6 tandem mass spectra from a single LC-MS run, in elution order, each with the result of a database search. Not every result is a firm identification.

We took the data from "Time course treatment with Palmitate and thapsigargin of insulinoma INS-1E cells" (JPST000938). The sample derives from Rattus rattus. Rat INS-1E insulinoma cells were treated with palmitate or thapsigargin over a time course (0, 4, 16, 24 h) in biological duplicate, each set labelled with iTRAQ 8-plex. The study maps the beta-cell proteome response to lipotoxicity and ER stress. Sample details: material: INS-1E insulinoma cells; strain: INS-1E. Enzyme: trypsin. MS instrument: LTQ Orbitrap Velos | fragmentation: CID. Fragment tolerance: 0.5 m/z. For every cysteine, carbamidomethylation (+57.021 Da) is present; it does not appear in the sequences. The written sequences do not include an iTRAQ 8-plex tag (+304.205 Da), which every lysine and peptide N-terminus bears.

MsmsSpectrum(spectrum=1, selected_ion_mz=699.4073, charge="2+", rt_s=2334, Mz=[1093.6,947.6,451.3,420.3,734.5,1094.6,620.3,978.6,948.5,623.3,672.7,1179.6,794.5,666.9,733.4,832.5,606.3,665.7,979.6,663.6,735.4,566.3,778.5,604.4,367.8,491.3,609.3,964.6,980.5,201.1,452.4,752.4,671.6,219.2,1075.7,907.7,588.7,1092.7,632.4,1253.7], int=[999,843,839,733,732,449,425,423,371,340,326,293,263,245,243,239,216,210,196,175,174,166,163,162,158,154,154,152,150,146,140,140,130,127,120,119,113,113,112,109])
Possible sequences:
1. DAELVDK: high
Chemical formula: C47[13C]14H104N14[15N]2O20 | Monoisotopic mass: 1396.8023 Da | Backbone bonds with an ion: 6 of 6 | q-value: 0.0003 | Stretches of unproven order: none
Fragment ions: 420.3 (b1) | 451.3 (y1) | 452.4 (y1+i) | 491.3 (b2) | 566.3 (y2) | 620.3 (b3) | 733.4 (b4) | 778.5 (y4) | 832.5 (b5) | 907.7 (y5) | 947.6 (b6) | 948.5 (b6+i) | 978.6 (y6) | 979.6 (y6+i)

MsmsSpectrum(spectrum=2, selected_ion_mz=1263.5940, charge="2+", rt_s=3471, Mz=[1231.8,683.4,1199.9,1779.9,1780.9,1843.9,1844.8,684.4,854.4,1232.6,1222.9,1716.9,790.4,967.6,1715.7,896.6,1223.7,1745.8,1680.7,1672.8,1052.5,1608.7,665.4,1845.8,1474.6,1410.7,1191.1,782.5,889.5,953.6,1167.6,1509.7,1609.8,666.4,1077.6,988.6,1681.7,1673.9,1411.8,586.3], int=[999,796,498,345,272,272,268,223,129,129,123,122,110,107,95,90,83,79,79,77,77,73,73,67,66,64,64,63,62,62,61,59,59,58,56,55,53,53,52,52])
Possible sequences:
1. EM[+15.9949]SADVVCM[+15.9949]SLANVPPGEQR: fairly high
Chemical formula: C96[13C]7H172N29[15N]O37S3 | Monoisotopic mass: 2525.1867 Da | Backbone bonds with an ion: 9 of 19 | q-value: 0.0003 | Stretches of unproven order: E1-D5, C8-M9, S10-L11, P16-R20
Fragment ions: 586.3 (y5) | 665.4 (y6-18) | 683.4 (y6) | 684.4 (y6+i) | 782.5 (y7) | 854.4 (b5) | 896.6 (y8) | 953.6 (b6) | 967.6 (y9) | 1052.5 (b7) | 1167.6 (y11) | 1474.6 (y13) | 1672.8 (y15) | 1673.9 (y15+i) | 1716.9 (a13) | 1843.9 (b14) | 1844.8 (b14+i)

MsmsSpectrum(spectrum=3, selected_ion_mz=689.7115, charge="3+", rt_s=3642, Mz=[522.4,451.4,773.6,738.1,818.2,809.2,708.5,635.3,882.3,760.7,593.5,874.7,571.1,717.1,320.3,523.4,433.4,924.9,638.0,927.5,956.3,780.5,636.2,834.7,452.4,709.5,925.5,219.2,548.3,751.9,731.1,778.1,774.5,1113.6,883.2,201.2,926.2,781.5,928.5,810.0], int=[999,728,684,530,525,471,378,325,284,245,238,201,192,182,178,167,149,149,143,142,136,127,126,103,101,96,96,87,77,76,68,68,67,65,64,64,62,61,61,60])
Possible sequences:
1. AFEDEQPPTLSPK: high
Chemical formula: C79[13C]14H147N21[15N]2O29 | Monoisotopic mass: 2066.1145 Da | Backbone bonds with an ion: 5 of 12 | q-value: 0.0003 | Stretches of unproven order: A1-E3, D4-Q6, P7-L10
Fragment ions: 433.4 (y1-18) | 451.4 (y1) | 452.4 (y1+i) | 522.4 (y7^2) | 548.3 (y2) | 635.3 (y3) | 636.2 (y3+i) | 708.5 (y10^2) | 717.1 (b10^2) | 760.7 (b11^2) | 809.2 (b12^2)

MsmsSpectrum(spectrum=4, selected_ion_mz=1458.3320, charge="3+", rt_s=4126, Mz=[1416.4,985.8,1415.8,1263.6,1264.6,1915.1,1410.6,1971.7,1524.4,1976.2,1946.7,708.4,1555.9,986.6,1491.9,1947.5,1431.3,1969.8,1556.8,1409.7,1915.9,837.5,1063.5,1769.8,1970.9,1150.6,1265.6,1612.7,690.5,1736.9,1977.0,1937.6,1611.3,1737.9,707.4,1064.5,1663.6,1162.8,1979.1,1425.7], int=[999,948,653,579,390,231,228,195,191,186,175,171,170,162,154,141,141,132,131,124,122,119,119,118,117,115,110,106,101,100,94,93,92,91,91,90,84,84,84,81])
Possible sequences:
1. LSGQM[+15.9949]FSTGSGNTYAYGVM[+15.9949]DSGYRQDLSPEEAYDLAR: low
Fragment ions: 690.5 (b4) | 708.4 (y6) | 837.5 (b5 or y7) | 985.8 (y17^2) | 1063.5 (y9) | 1064.5 (y9+i) | 1150.6 (y10) | 1263.6 (y11) | 1264.6 (y11+i) | 1491.9 (y26-18^2) | 1555.9 (b26^2)

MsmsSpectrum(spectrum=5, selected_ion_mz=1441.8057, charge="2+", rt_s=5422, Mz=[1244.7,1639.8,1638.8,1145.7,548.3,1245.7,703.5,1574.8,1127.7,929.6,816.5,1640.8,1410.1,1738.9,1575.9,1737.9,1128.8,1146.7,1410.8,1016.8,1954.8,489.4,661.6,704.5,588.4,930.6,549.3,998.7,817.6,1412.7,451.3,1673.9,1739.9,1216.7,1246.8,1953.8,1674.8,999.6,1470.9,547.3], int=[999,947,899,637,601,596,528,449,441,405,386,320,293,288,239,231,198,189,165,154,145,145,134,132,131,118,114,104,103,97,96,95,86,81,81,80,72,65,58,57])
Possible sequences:
1. ALVDILSEVPESM[+15.9949]FQEILPK: high
Chemical formula: C117[13C]14H216N28[15N]2O39S | Monoisotopic mass: 2881.5972 Da | Backbone bonds with an ion: 12 of 19 | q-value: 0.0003 | Stretches of unproven order: A1-L2, P10-E11, S12-I17
Fragment ions: 451.3 (y1) | 489.4 (b2) | 548.3 (y2) | 549.3 (y2+i) | 588.4 (b3) | 661.6 (y3) | 703.5 (b4) | 704.5 (b4+i) | 816.5 (b5) | 817.6 (b5+i) | 929.6 (b6) | 930.6 (b6+i) | 998.7 (b7-18) | 1016.8 (b7) | 1127.7 (b8-18) | 1128.8 (b8-18+i) | 1145.7 (b8) | 1146.7 (b8+i) | 1216.7 (a9) | 1244.7 (b9) | 1245.7 (b9+i) | 1412.7 (y9) | 1470.9 (b11) | 1638.8 (y11) | 1639.8 (y11+i) | 1737.9 (y12) | 1738.9 (y12+i)

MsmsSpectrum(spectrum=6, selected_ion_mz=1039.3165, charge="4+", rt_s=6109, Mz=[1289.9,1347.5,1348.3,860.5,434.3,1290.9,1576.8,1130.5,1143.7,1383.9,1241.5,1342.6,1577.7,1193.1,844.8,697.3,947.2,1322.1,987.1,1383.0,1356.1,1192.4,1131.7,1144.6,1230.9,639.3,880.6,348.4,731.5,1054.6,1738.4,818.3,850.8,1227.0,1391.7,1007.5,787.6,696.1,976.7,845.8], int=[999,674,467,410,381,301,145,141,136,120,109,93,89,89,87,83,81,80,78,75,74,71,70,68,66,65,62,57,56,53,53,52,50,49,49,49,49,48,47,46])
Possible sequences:
1. EPPPEFEFIADPPSISAFDLDVVKLTAQFVAR: fairly high
Chemical formula: C180[13C]14H297N43[15N]2O55 | Monoisotopic mass: 4153.2237 Da | Backbone bonds with an ion: 8 of 31 | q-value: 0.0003 | Stretches of unproven order: P2-E7, S14-R32
Fragment ions: 434.3 (b1) | 639.3 (b8^2) | 696.1 (b9^2) | 697.3 (a4) | 731.5 (b10^2) | 860.5 (y21^3) | 1130.5 (b7) | 1131.7 (b7+i) | 1193.1 (y19^2) | 1241.5 (y20^2) | 1289.9 (y21^2) | 1347.5 (y22^2) | 1383.0 (y23^2) | 1576.8 (b11) | 1577.7 (b11+i)